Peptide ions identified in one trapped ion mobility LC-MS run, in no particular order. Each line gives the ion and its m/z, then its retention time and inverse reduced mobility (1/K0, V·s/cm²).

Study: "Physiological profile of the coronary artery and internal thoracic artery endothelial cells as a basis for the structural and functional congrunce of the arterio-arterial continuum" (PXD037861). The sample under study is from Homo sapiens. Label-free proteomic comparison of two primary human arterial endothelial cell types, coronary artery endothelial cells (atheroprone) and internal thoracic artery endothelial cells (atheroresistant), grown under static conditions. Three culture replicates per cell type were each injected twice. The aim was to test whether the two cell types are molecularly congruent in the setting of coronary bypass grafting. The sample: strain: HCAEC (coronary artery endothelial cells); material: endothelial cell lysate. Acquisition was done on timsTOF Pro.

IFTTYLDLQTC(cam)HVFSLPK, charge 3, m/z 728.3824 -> 1/K0 0.960, RT 36.9 min
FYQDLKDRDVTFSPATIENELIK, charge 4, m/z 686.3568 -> 1/K0 0.971, RT 34.5 min
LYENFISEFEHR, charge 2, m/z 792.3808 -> 1/K0 1.103, RT 31.7 min
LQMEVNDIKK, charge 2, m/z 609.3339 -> 1/K0 0.965, RT 14.2 min
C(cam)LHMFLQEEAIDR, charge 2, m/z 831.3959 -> 1/K0 1.096, RT 25.3 min
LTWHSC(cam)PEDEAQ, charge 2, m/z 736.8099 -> 1/K0 0.997, RT 15.5 min
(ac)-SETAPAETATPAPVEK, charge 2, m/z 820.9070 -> 1/K0 1.144, RT 15.8 min
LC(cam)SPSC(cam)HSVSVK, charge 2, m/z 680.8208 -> 1/K0 0.985, RT 10.1 min
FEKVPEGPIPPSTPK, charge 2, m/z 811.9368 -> 1/K0 1.083, RT 17.8 min
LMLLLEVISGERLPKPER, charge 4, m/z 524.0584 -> 1/K0 0.885, RT 39.4 min
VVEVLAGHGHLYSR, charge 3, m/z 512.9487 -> 1/K0 0.872, RT 15.9 min
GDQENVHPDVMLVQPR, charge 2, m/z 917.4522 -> 1/K0 1.140, RT 20.4 min
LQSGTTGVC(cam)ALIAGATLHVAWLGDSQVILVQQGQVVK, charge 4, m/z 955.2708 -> 1/K0 1.205, RT 46.6 min
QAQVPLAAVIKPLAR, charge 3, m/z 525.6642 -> 1/K0 0.915, RT 29.7 min
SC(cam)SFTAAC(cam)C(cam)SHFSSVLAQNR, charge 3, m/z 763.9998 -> 1/K0 0.961, RT 23.3 min
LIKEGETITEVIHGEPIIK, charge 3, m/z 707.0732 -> 1/K0 1.015, RT 27.9 min
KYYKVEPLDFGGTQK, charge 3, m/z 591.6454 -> 1/K0 0.880, RT 19.0 min
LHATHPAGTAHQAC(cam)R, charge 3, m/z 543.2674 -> 1/K0 0.863, RT 6.1 min
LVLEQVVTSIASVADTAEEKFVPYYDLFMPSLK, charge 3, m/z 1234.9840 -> 1/K0 1.191, RT 47.4 min
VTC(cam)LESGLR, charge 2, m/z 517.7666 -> 1/K0 0.870, RT 14.2 min
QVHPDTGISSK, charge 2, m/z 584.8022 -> 1/K0 0.932, RT 7.7 min
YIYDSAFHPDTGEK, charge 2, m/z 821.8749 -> 1/K0 1.088, RT 19.2 min
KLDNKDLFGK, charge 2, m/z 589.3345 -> 1/K0 0.965, RT 12.1 min
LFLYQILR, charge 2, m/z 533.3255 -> 1/K0 0.903, RT 36.2 min